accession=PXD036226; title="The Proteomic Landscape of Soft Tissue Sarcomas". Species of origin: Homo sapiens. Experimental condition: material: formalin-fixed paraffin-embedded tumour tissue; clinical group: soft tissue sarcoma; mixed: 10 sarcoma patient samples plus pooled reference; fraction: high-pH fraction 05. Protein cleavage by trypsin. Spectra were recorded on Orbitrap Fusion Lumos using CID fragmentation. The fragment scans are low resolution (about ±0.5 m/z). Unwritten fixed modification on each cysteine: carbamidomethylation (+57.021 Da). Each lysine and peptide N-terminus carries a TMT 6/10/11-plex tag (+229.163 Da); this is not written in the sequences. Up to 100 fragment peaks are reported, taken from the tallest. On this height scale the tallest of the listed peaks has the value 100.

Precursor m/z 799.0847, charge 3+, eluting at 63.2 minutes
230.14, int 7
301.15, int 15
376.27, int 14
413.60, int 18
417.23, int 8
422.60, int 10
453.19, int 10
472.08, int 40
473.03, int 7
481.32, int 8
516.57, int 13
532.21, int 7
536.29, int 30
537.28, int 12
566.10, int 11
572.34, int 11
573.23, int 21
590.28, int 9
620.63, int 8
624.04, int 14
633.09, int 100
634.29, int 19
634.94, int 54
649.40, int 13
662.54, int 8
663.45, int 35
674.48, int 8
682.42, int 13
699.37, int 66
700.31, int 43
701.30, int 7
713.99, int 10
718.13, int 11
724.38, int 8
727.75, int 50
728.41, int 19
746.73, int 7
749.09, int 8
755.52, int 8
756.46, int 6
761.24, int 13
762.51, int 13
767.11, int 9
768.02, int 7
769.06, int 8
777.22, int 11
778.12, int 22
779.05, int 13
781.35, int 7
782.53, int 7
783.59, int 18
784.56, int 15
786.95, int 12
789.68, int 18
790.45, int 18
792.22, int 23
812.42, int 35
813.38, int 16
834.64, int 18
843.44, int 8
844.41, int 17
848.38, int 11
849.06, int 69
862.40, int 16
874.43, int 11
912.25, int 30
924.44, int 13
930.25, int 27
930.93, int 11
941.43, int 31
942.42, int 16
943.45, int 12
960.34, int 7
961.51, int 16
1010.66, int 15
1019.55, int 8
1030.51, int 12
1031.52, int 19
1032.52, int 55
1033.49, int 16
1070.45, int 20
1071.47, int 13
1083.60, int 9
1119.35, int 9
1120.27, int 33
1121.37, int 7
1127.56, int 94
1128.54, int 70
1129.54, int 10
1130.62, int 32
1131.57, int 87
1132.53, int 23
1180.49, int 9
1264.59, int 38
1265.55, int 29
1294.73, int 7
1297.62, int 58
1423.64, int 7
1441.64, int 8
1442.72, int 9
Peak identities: y1 = 376.27; y2 = 536.29; y3 = 699.37; y4 = 812.42; y5 = 941.43; y6 = 1070.45; y7 = 1127.56; y8 = 1264.59; y8^2 = 633.09; y9^2 = 682.42; y10^2 = 718.13; y14^2 = 912.25; b3 = 573.23; b5 = 761.24; b6 = 862.40; b7 = 961.51; b7^2 = 481.32; b8 = 1032.52; b9 = 1131.57; b10^2 = 634.94; b11^2 = 663.45; b12^2 = 727.75; b14^2 = 849.06; b15^2 = 930.93; b16^2 = 1010.66; y5-17 = 924.44; b6-18 = 844.41; b13-18^2 = 783.59; y2 M+1 = 537.28; y4 M+1 = 813.38; y5 M+1 = 942.42; b8 M+1 = 1033.49; y6 M+1 = 1071.47; y7 M+1 = 1128.54; b9 M+1 = 1132.53; y8 M+1 = 1265.55
Putative peptide: N[Deamidated]LDSTTVAVHGEEIYCK (prob. 90%)
Chemical formula: C98[13C]8H169N23[15N]2O35S; Monoisotopic mass: 2394.2143 Da; Precursor error: +7.5 ppm; Bonds covered: 13 of 16; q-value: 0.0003; Protein match: Cysteine and glycine-rich protein 1 (CSRP1, P21291); Residues: 43-59; Precursor neutral mass: 2394.232 Da; Order not fixed by the main ion series: N1-D3, S4-T5